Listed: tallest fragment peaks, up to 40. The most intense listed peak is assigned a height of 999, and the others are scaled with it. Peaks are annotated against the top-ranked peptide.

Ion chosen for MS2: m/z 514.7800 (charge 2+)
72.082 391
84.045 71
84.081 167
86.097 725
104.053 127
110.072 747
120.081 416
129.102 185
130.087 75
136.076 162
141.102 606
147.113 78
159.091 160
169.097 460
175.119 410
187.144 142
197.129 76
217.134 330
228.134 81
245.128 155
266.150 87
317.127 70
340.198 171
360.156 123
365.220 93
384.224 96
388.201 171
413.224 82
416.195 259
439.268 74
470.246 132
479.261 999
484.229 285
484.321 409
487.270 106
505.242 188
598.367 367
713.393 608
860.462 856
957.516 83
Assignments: 175.119 [y1 +R] | 484.321 [y4 +PLV] | 598.367 [y5 +N] | 713.393 [y6 +D] | 860.462 [y7 +F] | 957.516 [y8 +P] | 479.261 [y8++] | 169.097 [b2 +AP] | 141.102 [a2] | 217.134 [int. PF-CO] | 245.128 [int. PF] | 360.156 [int. PFD] | 72.082 [imm(V)] | 86.097 [imm(L/I)] | 120.081 [imm(F)]
Call: APFDNPLVR
Chance of being right: 99%
Modifications: none | Precursor mass error: +0.4 ppm | Intensity explained: 64% | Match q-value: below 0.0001 | Source protein: Extracellular solute-binding protein, family 5 (Pden_0239, A1AYK9) | Location: 289-297 | Protein's organism: Paracoccus denitrificans | Neutral mass: 1027.545 Da | Order not shown by the fragments: P6-V8

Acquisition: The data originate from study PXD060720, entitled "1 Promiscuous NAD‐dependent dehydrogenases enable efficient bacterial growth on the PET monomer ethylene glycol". The specimen is from Paracoccus denitrificans SD1. The sample: material: cells. Enzyme used for proteolysis: trypsin. Measured on Orbitrap Exploris 480 (HCD).